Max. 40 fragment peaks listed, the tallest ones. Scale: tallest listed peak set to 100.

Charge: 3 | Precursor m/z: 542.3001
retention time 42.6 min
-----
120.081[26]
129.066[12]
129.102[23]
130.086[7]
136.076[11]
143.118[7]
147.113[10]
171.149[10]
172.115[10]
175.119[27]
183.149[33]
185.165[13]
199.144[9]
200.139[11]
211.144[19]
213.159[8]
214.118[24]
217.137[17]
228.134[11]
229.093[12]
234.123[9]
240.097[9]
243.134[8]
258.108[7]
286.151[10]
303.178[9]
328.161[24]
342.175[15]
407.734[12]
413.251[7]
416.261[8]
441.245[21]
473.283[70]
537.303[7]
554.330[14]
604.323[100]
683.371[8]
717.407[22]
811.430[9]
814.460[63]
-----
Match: VNNLLEQPLMGIQR
Confidence: very strong
Other possibilities: -
PTMs: none
Elemental formula: C70H121N21O21S
Theoretical neutral mass: 1623.8767 Da
Precursor error: +1.1 ppm
Intensity explained: 77%
Source protein: Plasmid stabilization system protein (VSAL_p840_53, B6ET24)
Location: 38-51
Species: Aliivibrio salmonicida
Order not fixed by the main ion series: V1-N2
Fragment annotation:
175.119	y1
183.149	internal PL-CO
200.139	internal NL-CO
211.144	internal PL
214.118	b2
228.134	internal NL
229.093	internal NN
240.097	internal EQ-H2O
243.134	internal LE
258.108	internal EQ
286.151	y2-NH3
303.178	y2
328.161	b3
342.175	internal NNL
407.734	y7++
413.251	a4
416.261	y3
441.245	b4
473.283	y4
537.303	b5-NH3
554.330	b5
604.323	y5
683.371	b6
717.407	y6
811.430	b7
814.460	y7

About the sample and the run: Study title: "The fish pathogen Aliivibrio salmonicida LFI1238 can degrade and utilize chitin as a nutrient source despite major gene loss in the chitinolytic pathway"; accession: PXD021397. Species of origin: Aliivibrio salmonicida LFI1238. Recorded for this sample: strain: LFI1238; medium: minimal medium with 1% beta-chitin as sole carbon source; time: mid-exponential phase. Proteolysis: trypsin. Measured on Q Exactive (HCD).